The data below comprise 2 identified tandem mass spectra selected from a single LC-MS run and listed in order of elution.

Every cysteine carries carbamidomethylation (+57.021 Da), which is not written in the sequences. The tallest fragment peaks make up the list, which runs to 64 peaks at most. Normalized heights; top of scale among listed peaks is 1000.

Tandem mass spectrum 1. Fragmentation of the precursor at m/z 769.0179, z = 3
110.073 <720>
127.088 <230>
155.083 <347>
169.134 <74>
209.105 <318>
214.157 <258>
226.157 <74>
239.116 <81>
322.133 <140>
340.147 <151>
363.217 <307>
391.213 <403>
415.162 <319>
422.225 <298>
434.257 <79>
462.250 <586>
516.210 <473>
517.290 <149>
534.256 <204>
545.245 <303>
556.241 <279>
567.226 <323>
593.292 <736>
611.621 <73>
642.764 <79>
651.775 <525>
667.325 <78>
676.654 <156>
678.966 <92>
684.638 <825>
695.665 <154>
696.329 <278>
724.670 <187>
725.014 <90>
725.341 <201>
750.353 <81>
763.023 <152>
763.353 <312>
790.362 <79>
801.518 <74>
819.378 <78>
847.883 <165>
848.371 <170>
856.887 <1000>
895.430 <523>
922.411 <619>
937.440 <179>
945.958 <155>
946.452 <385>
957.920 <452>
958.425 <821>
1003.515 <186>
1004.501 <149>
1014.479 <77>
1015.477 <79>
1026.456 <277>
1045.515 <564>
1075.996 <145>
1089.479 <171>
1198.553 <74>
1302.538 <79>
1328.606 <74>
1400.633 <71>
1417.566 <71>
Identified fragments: 110.073: imm(H), 127.088: a2+, 155.083: b2+, 209.105: internal HA, 226.157: a3+, 239.116: internal TH, 340.147: internal HAM, 363.217: a4+, 391.213: b4+, 415.162: y4+, 434.257: a5+, 462.250: b5+, 516.210: y5+, 593.292: b6+, 642.764: y12-H2O++, 651.775: y12++, 684.638: y19+++, 763.023: precursor-H2O+++, 763.353: precursor-NH3+++, 847.883: y16-H2O++, 848.371: y16-NH3++, 856.887: y16++, 895.430: b17++, 922.411: y17++, 937.440: b18-NH3++, 945.958: b18++, 957.920: y18++, 958.425: y18++ isotope, 1003.515: b10+, 1014.479: b19++, 1026.456: y19++, 1075.996: y20++, 1302.538: y12+, 1417.566: y13+
Plausible peptides: {"GPVHAMPVVDSGNRQEDTHGSD": 0.90}
PTMs: none | Molecular formula: C93H145N31O36S | Explained intensity: 69% | Neutral mass: 2304.032 Da

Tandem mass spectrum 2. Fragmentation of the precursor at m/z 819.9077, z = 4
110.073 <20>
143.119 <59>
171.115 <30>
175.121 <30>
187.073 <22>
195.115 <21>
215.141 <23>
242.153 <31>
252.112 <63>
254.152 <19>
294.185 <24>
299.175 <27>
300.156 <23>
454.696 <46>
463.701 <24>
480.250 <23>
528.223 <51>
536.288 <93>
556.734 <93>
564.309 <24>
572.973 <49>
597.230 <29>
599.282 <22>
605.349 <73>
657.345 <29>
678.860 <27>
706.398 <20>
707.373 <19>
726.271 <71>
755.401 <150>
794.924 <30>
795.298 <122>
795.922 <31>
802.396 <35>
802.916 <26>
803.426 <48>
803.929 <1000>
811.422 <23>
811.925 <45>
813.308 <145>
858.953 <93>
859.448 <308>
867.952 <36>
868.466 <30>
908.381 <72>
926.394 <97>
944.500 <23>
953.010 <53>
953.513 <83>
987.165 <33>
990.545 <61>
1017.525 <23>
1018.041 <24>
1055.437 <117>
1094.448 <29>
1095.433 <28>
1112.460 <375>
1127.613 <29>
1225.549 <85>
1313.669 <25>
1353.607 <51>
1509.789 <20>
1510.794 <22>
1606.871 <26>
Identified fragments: 110.073: imm(H), 143.119: internal GI-CO, 171.115: internal GI, 175.121: y1+, 187.073: internal EG, 195.115: internal PP, 242.153: internal IQ, 252.112: internal NH, 254.152: internal PVG, 294.185: internal PPV, 299.175: internal GIQ, 300.156: internal LEG, 480.250: internal PPVGE, 536.288: y15+++, 556.734: b9-H2O++, 564.309: y10++, 605.349: y5+, 657.345: y12++, 706.398: y6+, 755.401: y14++, 794.924: y15-H2O++, 803.426: y7-NH3+, 803.929: y15++, 858.953: y16-H2O++, 859.448: y16-NH3++, 867.952: y16++, 944.500: y18-NH3++, 953.010: y18++, 953.513: y18++ isotope, 987.165: y27+++, 990.545: y9+, 1017.525: y19++, 1112.460: b9-H2O+, 1127.613: y10+, 1225.549: b10-H2O+, 1313.669: y12+, 1509.789: y14+, 1510.794: y14+ isotope, 1606.871: y15+
Plausible peptides: {"(ac)-FKNHTEDESLEGIQPPVGEHGLNTPFSVR": 0.90}
PTMs: acetylation on the N-terminus | Molecular formula: C144H218N40O48 | Explained intensity: 72% | Neutral mass: 3275.602 Da

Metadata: The sample was sourced from Homo sapiens. The spectra were recorded with HCD fragmentation.